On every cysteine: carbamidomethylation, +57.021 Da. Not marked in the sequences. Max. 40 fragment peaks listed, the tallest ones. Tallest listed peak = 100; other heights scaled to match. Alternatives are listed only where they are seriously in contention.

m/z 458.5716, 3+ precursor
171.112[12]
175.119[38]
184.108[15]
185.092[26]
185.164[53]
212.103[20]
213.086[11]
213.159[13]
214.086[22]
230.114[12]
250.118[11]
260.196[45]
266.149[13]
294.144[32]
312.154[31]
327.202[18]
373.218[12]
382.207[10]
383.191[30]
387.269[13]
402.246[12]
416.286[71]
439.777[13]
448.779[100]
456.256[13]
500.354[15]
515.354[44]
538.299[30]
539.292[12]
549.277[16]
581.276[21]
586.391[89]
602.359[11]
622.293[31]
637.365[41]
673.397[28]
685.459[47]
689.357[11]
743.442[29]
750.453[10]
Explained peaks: {"175.119": "y1", "185.164": "a2", "213.159": "b2", "327.202": "b3", "373.218": "y3", "456.256": "y4-CH4SO", "549.277": "y9-CH4SO^2", "581.276": "y9^2", "622.293": "y10-NH3^2"}
Likeliest peptide: LVNYNHIM[Oxidation]PTR - probable
Modified residues: oxidation on M8
Calculated mass: 1372.6922 Da
Error: +0.6 ppm
Observed mass: 1372.693 Da
Residues whose order the peaks leave open: L1-V2, Y4-M8, P9-T10

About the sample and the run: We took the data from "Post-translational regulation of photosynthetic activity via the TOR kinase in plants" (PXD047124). Derived from Nicotiana benthamiana. Sample conditions: material: leaf; treatment: biotin labelling; time: 2 h; extract: streptavidin enrichment of biotinylated proteins. Protease used: trypsin. The peptide ions were fragmented by HCD; the mass spectrometer was Q Exactive.